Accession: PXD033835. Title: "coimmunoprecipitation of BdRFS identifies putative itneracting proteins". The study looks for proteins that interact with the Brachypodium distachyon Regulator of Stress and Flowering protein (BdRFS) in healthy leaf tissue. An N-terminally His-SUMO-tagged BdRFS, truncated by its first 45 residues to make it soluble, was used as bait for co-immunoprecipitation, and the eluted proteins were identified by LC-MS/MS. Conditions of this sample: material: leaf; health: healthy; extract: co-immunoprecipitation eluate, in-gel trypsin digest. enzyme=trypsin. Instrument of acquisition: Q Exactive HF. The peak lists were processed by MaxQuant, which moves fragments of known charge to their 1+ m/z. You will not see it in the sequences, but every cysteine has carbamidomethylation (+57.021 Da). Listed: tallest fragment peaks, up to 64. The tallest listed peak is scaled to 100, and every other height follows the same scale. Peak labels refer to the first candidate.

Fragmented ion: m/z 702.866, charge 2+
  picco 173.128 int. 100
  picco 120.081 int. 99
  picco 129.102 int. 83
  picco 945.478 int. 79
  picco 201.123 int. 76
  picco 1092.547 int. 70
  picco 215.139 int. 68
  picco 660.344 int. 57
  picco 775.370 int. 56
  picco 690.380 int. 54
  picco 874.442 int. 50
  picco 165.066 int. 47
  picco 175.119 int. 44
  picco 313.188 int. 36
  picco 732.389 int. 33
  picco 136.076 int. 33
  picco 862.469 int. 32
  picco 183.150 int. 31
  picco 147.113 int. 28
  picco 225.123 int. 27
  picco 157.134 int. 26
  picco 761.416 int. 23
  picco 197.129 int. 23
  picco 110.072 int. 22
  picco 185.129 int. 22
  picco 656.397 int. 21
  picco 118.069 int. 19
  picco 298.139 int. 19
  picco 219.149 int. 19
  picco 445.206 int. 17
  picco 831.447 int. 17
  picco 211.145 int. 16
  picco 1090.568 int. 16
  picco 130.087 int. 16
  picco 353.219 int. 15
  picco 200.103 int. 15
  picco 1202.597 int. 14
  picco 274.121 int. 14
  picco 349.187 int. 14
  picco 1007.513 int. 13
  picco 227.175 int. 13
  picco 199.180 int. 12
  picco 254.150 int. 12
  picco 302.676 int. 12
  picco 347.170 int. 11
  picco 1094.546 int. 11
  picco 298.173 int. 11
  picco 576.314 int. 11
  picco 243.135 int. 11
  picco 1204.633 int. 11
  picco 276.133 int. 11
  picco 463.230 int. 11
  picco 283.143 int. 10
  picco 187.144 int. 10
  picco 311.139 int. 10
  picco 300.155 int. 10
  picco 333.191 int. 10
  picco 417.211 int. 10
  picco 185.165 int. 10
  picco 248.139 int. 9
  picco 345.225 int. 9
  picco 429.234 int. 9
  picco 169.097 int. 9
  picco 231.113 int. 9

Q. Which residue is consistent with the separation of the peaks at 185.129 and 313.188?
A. The residue matching the gap of 128.059 is glutamine (Q), residue mass 128.059.

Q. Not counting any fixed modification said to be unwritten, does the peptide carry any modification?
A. No, none to report.

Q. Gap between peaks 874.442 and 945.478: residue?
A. gap=71.036; residue=alanine (A); residue mass=71.037

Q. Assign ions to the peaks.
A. 175.119 = y1 +R | 345.225 = y3 +AV | 660.344 = y5 +WE | 775.370 = y6 +D | 874.442 = y7 +V | 945.478 = y8 +A | 1092.547 = y9 +F | 185.129 = b2 +LA | 313.188 = b3 +Q | 1202.597 = y10-H2O | 157.134 = a2 | 300.155 = int EAV | 347.170 = int AQF | 120.081 = immonium F

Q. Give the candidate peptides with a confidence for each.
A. {"LAQFAVDWEAVR": "99%"}

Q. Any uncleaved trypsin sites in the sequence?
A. It has none.

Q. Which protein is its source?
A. S1 motif domain-containing protein (LOC100833526, I1GKX9), residues 77 to 88.

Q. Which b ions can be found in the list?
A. b2 and b3.